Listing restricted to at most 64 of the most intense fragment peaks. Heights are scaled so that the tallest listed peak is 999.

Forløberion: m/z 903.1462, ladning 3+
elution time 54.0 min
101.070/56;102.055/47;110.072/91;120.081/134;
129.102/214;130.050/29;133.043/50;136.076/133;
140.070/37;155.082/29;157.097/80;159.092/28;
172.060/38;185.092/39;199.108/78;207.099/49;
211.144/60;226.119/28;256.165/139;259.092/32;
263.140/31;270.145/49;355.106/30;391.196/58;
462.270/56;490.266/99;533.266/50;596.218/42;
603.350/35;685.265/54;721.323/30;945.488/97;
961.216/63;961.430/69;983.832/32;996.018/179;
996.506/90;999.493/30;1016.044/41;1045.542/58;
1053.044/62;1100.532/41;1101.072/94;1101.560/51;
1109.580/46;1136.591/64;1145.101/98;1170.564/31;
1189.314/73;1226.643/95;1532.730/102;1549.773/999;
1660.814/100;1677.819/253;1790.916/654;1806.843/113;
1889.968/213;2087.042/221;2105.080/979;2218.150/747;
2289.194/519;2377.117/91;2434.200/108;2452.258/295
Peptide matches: {"GVVYAINTVLQPPANRPQERGDELA": "90%"}
Modified residues: none | Formula: C118H191N35O38 | Calculated monoisotopic mass: 2706.4089 Da | Precursor mass error: +2.9 ppm | Matched intensity: 76% | Neutral mass: 2706.417 Da | Residues whose order the peaks leave open: G1-V2, P12-A25
Assignments: Imm-Q 101.07, Imm-E 102.06, a2+ 129.10, Imm-Y 136.08, b2+ 157.10, internal QP 226.12, b3+ 256.17, internal VY 263.14, a5+ 462.27, b5+ 490.27, b6+ 603.35, y17++ 945.49, y18++ 996.02, b19-NH3++ 1016.04, y19++ 1053.04, y20-NH3++ 1101.07, y20++ 1109.58, y21-NH3++ 1136.59, y21++ 1145.10, y22++ 1226.64, y14-NH3+ 1532.73, y14+ 1549.77, y15-NH3+ 1660.81, y15+ 1677.82, y16+ 1790.92, y17+ 1889.97, y19+ 2105.08, y20+ 2218.15, y21+ 2289.19, y22+ 2452.26

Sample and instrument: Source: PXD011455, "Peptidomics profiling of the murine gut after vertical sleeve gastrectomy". Organism of origin: Mus musculus. Experimental condition: extract: 80% acetonitrile supernatant, HLB solid phase extraction, reduced and alkylated peptides. Keep in mind that nobody digested this sample with a protease before measuring it. MS instrument: Q Exactive.